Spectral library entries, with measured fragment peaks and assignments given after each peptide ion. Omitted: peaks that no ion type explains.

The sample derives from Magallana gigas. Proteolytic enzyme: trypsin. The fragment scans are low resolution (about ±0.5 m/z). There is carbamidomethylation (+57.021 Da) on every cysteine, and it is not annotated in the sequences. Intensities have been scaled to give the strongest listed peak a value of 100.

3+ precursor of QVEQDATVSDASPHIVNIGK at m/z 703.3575
329.2 16 a(3)
439.4 26 y(8)++
518.4 45 y(10)++
583.3 30 b(5)-NH3
619.5 91 y(12)++
654.3 27 b(6)-NH3
669.0 81 y(13)++
719.6 70 y(14)++
755.1 88 y(15)++
812.6 100 y(16)++
830.5 17 b(16)-H2O++
876.6 31 y(17)++
877.5 34 y(8)
878.5 16 y(8) M+1
887.6 16 b(17)-H2O++
941.1 82 y(18)++
964.6 15 y(9)
972.6 20 b(19)-H2O++
How sure: confident, 99%

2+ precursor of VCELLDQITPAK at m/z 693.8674
260.3 19 b(2)
315.4 63 y(3)
389.3 20 b(3)
416.4 87 y(4)
502.4 23 b(4)
529.4 18 y(5)
644.6 33 y(11)++
657.4 25 y(6)
684.7 100 parent-H2O++
772.5 78 y(7)
773.6 22 y(7) M+1
885.6 80 y(8)
971.5 92 b(8)
972.5 29 b(8) M+1
998.6 38 y(9)
1054.6 32 b(9)-H2O
1072.5 83 b(9)
1073.5 33 b(9) M+1
1127.7 52 y(10)
1128.7 24 y(10) M+1
How sure: confident, 99%